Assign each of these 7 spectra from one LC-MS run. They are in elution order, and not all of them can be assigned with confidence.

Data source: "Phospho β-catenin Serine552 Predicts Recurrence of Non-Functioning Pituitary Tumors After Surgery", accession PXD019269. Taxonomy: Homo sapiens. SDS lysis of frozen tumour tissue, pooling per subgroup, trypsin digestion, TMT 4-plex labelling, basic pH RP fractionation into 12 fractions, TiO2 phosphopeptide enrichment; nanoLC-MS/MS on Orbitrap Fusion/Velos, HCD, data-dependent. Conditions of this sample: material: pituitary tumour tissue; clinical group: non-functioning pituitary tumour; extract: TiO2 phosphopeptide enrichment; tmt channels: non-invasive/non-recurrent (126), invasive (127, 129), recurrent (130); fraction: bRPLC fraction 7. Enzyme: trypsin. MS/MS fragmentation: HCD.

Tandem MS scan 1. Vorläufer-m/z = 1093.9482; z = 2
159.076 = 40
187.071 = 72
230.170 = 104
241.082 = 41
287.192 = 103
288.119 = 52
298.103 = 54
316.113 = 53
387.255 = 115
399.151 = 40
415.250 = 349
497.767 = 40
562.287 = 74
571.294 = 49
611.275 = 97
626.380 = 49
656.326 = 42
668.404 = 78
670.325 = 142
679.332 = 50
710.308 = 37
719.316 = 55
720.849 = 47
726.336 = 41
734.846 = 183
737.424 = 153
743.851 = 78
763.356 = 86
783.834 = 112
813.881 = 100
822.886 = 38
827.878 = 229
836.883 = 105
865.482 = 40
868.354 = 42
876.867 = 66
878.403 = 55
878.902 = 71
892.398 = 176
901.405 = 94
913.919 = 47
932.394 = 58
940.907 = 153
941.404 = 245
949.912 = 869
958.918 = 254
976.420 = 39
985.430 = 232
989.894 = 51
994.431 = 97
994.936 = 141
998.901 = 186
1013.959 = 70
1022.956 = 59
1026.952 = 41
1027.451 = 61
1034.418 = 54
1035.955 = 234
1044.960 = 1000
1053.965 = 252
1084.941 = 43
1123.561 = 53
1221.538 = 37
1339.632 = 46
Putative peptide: [+229.1629]-GQPRS[+79.9663]QEESEEGEEDAT
Assignment confidence: 99%
Also possible: nothing close
Identified fragments:
- precursor-98^2, 1044.960
- b15-98^2, 949.912
- b2, 415.250
- b16-98^2, 985.430
- b13-98^2, 827.878
- b15^2, 998.901
- b11-98^2, 734.846
- b14-98^2, 892.398
- b5-98, 737.424
- b10-98^2, 670.325
- a2, 387.255
- b11^2, 783.834
- intact tag, 230.170
- b1, 287.192
- b8^2, 611.275
- b12-98^2, 763.356
- b4, 668.404
- b8-98^2, 562.287
- int(EG), 187.071
- b13^2, 876.867
- b10^2, 719.316
- int(EEG-18), 298.103
- b16^2, 1034.418
- int(EEG), 316.113
- b8-98, 1123.561
- y3-18, 288.119
- b15-18^2, 989.894
- b10-98, 1339.632
- precursor-18^2, 1084.941
- b13-17^2, 868.354
- b6-98, 865.482
- int(EG-28), 159.076
- b10-18^2, 710.308
- b8, 1221.538

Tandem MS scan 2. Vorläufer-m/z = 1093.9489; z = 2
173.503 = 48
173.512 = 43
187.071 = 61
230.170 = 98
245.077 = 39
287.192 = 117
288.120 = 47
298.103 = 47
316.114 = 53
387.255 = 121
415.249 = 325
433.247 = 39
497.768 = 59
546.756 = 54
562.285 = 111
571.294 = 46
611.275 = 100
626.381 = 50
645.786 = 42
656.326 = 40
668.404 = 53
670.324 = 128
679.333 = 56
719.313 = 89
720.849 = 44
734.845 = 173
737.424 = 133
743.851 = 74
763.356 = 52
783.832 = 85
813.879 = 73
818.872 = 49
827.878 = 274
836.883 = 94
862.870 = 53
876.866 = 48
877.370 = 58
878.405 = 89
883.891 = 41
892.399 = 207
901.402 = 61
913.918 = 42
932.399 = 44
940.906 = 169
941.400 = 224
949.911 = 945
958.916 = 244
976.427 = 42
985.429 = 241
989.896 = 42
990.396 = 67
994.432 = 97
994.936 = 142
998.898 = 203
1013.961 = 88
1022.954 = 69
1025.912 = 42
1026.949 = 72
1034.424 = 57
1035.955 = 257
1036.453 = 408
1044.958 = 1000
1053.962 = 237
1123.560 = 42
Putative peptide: [+229.1629]-GQPRS[+79.9663]QEESEEGEEDAT
Assignment confidence: 99%
Also possible: nothing close
Identified fragments:
- precursor-98^2, 1044.958
- b15-98^2, 949.911
- b2, 415.249
- b13-98^2, 827.878
- b16-98^2, 985.429
- b14-98^2, 892.399
- b15^2, 998.898
- b11-98^2, 734.845
- b5-98, 737.424
- b10-98^2, 670.324
- a2, 387.255
- b1, 287.192
- b8-98^2, 562.285
- b8^2, 611.275
- intact tag, 230.170
- b10^2, 719.313
- b11^2, 783.832
- b15-17^2, 990.396
- int(EG), 187.071
- b13^2 13C, 877.370
- b16^2, 1034.424
- int(EEG), 316.114
- b4, 668.404
- b12-98^2, 763.356
- b13^2, 876.866
- y3-18, 288.120
- int(EEG-18), 298.103
- b8-98, 1123.560
- b16-17^2, 1025.912
- b9-18^2, 645.786
- b15-18^2, 989.896
- int(ED), 245.077

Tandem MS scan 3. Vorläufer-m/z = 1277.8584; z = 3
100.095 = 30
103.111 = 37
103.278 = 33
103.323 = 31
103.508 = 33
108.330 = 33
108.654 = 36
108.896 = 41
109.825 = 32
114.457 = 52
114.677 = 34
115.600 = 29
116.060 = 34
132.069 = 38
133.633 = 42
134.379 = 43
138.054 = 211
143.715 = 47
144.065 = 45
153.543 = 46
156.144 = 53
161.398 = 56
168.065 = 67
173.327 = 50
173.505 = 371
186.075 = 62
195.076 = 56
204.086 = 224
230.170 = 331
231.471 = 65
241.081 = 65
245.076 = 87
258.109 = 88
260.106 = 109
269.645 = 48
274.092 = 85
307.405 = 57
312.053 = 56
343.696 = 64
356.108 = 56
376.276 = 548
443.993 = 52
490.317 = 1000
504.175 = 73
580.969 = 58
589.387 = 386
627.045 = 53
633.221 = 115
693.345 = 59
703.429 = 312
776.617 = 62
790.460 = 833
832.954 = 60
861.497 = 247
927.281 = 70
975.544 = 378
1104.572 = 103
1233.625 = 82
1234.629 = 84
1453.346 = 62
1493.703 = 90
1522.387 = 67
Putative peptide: MQEDEFDQGNQEQEDNSNAEMEEENASNVNK[+229.1629]
Assignment confidence: 90%
Also possible: nothing close
Identified fragments:
- y2, 490.317
- y5, 790.460
- y1, 376.276
- y3, 589.387
- y7, 975.544
- intact tag, 230.170
- y4, 703.429
- y6, 861.497
- b5, 633.221
- b2, 260.106
- y11, 1493.703
- int(QE), 258.109
- int(ED), 245.076
- y9 13C, 1234.629
- y9, 1233.625
- b4, 504.175

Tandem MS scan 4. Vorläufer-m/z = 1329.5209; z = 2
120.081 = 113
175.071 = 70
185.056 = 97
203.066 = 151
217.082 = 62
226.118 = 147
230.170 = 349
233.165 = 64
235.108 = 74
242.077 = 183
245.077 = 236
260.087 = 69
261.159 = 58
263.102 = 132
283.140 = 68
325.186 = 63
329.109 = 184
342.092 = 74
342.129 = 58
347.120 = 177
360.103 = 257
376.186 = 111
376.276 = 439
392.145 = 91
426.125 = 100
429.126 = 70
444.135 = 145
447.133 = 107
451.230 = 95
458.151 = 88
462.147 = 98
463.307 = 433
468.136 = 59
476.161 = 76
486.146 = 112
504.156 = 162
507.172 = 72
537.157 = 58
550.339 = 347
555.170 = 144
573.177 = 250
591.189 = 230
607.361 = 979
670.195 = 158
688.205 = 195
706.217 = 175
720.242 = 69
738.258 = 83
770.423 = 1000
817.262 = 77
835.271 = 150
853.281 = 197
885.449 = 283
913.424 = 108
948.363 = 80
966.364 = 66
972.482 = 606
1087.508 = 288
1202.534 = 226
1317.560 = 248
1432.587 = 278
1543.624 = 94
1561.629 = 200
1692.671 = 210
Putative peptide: DSGSDEDFLMEDDDDSDYGSSK[+229.1629]
Assignment confidence: 99%
Also possible: nothing close
Identified fragments:
- y5, 770.423
- y4, 607.361
- y7, 972.482
- y1, 376.276
- y2, 463.307
- intact tag, 230.170
- y3, 550.339
- y8, 1087.508
- y6, 885.449
- y11, 1432.587
- int(DED), 360.103
- b6-18, 573.177
- y10, 1317.560
- int(DE), 245.077
- b6, 591.189
- y9, 1202.534
- y13, 1692.671
- y12, 1561.629
- b8, 853.281
- b7-18, 688.205
- b4-18, 329.109
- b3-18, 242.077
- b4, 347.120
- b7, 706.217
- b2, 203.066
- b8-18, 835.271
- b5-18, 444.135
- int(DF), 263.102
- immonium F, 120.081
- int(DFL), 376.186
- int(SDED), 447.133
- b5, 462.147
- b2-18, 185.056
- y12-18, 1543.624
- int(EDF), 392.145
- b9-18, 948.363
- int(DF-28), 235.108
- int(DED-18), 342.092
- int(DEDF), 507.172
- a2, 175.071
- b3, 260.087
- b9, 966.364
- int(FL-28), 233.165
- int(DE-28), 217.082
- int(FL), 261.159

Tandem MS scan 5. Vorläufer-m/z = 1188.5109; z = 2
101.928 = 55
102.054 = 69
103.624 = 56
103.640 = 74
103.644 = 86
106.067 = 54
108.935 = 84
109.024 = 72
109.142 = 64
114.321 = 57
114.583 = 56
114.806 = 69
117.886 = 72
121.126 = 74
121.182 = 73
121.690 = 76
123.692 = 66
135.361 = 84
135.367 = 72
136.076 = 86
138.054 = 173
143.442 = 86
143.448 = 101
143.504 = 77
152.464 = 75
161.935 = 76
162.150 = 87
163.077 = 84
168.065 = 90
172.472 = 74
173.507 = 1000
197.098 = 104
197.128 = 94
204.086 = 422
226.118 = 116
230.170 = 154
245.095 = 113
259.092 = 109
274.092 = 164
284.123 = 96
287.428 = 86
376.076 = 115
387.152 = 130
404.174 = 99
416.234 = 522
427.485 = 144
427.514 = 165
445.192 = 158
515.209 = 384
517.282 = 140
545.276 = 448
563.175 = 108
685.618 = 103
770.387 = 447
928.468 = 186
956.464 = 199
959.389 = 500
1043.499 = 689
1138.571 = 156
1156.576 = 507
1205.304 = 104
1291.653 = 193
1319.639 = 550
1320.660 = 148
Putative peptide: [+229.1629]-ADEPQWSLYPSDSQVS[+79.9663]EE
Assignment confidence: 55%
Also possible: [+229.1629]-ADEPQWSLYPS[+79.9663]DSQVSEE [15%]; [+229.1629]-ADEPQWSLYPSDS[+79.9663]QVSEE [15%]; other [15%]
Identified fragments (best match):
- b7, 1043.499
- b9, 1319.639
- b2, 416.234
- b8, 1156.576
- y9-98, 959.389
- b3, 545.276
- b5, 770.387
- int(PSDSQ), 515.209
- b6, 956.464
- a9, 1291.653
- a6, 928.468
- y4-98, 445.192
- b8-18, 1138.571
- intact tag, 230.170
- a3, 517.282
- int(PSDS), 387.152
- int(PQ), 226.118
- y2-18, 259.092
- immonium Y, 136.076
- immonium E, 102.054

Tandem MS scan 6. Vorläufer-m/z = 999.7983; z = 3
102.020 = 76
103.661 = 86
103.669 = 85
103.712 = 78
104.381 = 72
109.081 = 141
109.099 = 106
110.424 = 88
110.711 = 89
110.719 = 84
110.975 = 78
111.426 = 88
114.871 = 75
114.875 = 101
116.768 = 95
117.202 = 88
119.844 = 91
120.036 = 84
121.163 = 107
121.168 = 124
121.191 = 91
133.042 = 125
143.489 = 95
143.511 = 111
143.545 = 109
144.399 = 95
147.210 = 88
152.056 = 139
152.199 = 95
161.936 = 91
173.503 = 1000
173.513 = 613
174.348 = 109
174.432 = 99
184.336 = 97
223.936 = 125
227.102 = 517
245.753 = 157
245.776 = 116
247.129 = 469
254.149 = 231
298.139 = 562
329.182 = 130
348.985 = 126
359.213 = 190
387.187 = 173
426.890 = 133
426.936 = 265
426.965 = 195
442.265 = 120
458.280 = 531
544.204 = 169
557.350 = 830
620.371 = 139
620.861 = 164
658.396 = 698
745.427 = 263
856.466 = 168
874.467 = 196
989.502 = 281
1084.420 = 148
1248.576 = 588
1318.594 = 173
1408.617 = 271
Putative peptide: [+229.1629]-EVVTSEDGSDC[+57.0215]PEAMDLGTLSGIGTLD
Assignment confidence: 90%
Also possible: nothing close
Identified fragments:
- b3, 557.350
- b4, 658.396
- b10, 1248.576
- int(PEA), 298.139
- b2, 458.280
- y2, 247.129
- b7, 989.502
- b11, 1408.617
- b5, 745.427
- b6, 874.467
- b1, 359.213
- y4-18, 387.187
- int(PEAMD), 544.204
- b6-18, 856.466
- int(GIGT), 329.182
- immonium C(cam), 133.042

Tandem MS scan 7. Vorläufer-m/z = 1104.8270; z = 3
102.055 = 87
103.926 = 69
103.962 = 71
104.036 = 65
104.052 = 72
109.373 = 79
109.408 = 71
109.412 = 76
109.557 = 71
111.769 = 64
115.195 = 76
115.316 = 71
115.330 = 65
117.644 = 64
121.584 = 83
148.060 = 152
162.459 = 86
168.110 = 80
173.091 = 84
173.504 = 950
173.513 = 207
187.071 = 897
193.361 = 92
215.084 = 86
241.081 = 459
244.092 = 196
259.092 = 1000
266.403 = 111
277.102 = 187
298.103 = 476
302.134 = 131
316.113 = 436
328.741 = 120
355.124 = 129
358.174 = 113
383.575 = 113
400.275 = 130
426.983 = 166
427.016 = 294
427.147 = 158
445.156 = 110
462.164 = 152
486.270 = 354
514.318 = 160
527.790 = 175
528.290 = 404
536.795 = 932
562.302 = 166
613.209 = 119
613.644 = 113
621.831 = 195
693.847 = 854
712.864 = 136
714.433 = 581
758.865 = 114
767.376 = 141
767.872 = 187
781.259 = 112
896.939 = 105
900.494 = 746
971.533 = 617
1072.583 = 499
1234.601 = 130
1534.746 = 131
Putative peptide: [+229.1629]-AVNSLGEATC[+57.0215]TAELIVETMEEGEGEGEEE
Assignment confidence: 90%
Also possible: nothing close
Identified fragments:
- y2-18, 259.092
- b7, 900.494
- b8, 971.533
- b5, 714.433
- b9, 1072.583
- int(EEG-18), 298.103
- int(EEG), 316.113
- int(GEG), 244.092
- y2, 277.102
- b3, 514.318
- y1, 148.060
- int(EATC[+57.0215]), 462.164
- int(EAT), 302.134
- b2, 400.275
- y4-18, 445.156
- immonium E, 102.055
- immonium M, 104.052